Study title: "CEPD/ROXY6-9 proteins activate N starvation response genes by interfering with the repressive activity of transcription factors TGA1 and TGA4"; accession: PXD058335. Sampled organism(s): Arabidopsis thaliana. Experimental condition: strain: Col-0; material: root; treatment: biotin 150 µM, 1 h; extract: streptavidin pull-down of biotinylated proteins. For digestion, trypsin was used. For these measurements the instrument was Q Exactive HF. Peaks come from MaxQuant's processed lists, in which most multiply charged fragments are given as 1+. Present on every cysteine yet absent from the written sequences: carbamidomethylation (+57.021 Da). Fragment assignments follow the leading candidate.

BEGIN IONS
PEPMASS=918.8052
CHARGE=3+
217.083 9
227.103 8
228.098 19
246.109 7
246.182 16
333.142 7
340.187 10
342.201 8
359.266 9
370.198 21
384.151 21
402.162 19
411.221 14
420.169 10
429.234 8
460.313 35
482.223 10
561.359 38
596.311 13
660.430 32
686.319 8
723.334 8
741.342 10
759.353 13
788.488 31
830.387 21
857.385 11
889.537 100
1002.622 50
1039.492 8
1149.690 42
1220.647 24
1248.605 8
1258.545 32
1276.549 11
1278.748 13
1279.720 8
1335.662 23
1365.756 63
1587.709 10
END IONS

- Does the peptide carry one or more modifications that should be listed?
  The answer is no.

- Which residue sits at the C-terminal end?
  Lysine, K.

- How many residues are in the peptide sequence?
  Residue count: 26.

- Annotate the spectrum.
  246.182 is y_2 +VK | 359.266 is y_3 +L | 460.313 is y_4 +T | 561.359 is y_5 +T | 660.430 is y_6 +V | 788.488 is y_7 +Q | 889.537 is y_8 +T | 1002.622 is y_9 +L | 1149.690 is y_10 +F | 1365.756 is y_12 +SE | 246.109 is b_3 +SSA | 333.142 is b_4 +S | 420.169 is b_5 +S | 759.353 is b_8 +PEL | 830.387 is b_9 +A | 1276.549 is b_13 | 228.098 is b_3-H2O | 402.162 is b_5-H2O | 741.342 is b_8-H2O | 1258.545 is b_13-H2O | 1587.709 is b_16-H2O | 217.083 is int. ES | 227.103 is int. PE | 340.187 is int. PEL | 411.221 is int. PELA

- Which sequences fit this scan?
  SSASSPELATEESISEFLTQVTTLVK
Conf.: confident

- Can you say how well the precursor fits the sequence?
  Computed m/z 918.8026, giving +2.9 ppm error.

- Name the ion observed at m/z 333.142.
  That's b_4 at m/z 333.142, in other words the first 4 residues (SSAS), charge 1+.